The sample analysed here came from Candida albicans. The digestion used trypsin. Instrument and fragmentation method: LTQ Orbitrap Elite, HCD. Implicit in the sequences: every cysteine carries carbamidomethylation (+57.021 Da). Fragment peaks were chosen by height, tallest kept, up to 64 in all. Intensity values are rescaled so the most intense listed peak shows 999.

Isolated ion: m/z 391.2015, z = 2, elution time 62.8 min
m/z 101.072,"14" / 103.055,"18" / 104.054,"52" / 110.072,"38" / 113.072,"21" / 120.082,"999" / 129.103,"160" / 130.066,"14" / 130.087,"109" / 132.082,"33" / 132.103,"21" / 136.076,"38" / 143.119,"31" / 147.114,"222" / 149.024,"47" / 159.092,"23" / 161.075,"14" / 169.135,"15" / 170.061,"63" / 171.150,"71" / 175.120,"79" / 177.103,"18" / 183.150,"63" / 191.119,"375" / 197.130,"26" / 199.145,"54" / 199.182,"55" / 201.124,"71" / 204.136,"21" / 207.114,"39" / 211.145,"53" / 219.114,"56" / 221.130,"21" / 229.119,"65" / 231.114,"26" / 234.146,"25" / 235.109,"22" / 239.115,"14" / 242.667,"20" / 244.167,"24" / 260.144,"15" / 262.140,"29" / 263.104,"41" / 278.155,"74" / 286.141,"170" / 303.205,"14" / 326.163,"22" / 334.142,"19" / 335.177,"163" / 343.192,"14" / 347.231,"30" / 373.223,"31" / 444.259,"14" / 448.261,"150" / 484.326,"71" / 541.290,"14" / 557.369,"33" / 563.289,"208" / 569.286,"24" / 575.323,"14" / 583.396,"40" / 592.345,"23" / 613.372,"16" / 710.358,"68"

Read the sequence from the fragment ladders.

Taking the precursor at m/z 391.2015 with its charge of 2+, we get a neutral mass of 780.388 Da.

Take water plus a proton (19.018) as the start and read the y series from the C-terminus:
y1 147.114: +128.096 = K
y2 278.155: +131.041 = M
y3 335.177: +57.022 = G
y4 448.261: +113.084 = L/I
y5 563.289: +115.028 = D
y6 710.358: +147.069 = F
Step from the final y ion to the whole peptide (MH+): 71.04 = A

b series, N-terminal end first, starting from the mass of a proton (1.007):
b2 219.114: +218.107 = maybe A + F; order not shown
b3 334.142: +115.028 = D

The matched sequence, AFDLGMK, has a theoretical mass of 780.384 Da. The ladders do not distinguish L from I.

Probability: 99%
Matched peaks: 104.054 [immonium M], 120.082 [immonium F], 129.103 [y1-H2O+], 130.087 [y1-NH3+], 147.114 [y1+], 191.119 [a2+], 201.124 [internal DL-CO], 219.114 [b2+], 229.119 [internal DL], 235.109 [internal FD-CO], 260.144 [y2-H2O+], 263.104 [internal FD], 278.155 [y2+], 286.141 [internal DLG], 334.142 [b3+], 335.177 [y3+], 448.261 [y4+], 563.289 [y5+], 710.358 [y6+]